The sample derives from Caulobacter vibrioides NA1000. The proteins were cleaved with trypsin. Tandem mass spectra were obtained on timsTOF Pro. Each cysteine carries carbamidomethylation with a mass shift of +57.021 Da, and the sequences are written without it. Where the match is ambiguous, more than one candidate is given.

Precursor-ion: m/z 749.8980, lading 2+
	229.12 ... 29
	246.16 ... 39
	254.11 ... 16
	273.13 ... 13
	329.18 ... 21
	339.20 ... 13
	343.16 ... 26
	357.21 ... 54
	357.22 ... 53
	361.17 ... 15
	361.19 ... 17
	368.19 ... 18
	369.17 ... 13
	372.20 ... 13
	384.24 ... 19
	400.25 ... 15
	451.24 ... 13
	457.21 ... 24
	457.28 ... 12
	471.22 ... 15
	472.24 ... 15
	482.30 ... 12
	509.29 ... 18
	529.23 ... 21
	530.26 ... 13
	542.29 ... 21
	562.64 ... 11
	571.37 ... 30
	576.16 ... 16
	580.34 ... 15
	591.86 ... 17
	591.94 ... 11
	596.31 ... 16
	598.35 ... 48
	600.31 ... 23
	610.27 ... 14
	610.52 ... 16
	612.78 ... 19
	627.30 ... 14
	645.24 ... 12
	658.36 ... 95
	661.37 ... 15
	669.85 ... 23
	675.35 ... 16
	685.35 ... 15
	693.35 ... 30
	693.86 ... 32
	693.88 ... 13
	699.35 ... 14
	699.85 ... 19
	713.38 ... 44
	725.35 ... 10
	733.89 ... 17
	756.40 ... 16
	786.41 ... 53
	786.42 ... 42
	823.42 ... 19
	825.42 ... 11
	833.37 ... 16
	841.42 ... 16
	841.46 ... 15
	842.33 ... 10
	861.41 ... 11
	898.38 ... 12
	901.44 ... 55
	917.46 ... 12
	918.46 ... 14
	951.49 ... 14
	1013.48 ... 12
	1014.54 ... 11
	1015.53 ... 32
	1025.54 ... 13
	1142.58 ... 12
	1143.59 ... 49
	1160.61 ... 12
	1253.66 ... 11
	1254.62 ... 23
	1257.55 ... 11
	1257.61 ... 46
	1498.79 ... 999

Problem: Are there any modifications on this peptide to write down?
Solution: None.

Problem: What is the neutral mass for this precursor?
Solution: From (m/z − 1.00728) × 2 we get 1497.781 Da.

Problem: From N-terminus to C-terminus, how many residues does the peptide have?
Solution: 14 residues.

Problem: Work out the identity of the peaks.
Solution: 246.16 is y2, 361.19 is y3, 658.36 is y6, 786.41 is y7, 901.44 is y8, 1014.54 is y9, 1142.58 is y11, 1257.61 is y12, 693.35 is y13++, 357.22 is b3, 598.35 is b6, 713.38 is b7, 841.46 is b8, 1025.54 is b10, 1253.66 is b12, 339.20 is b3-H2O, 580.34 is b6-H2O, 823.42 is b8-H2O, 1498.79 is prec

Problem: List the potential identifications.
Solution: LKDAGIDQPSIDAR
Match confidence: secure

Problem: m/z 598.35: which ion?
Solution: The ion b6 gives the peak at m/z 598.35; it corresponds to the first 6 residues (LKDAGI), charge 1+.

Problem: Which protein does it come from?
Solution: Release factor glutamine methyltransferase (prmC, Q9A9T7), residues 16 to 29.

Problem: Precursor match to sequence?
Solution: The error is +1.8 ppm, given a calculated m/z of 749.8966.

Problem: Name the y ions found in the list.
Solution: y2, y3, y6, y7, y8, y9, y11, y12 and y13.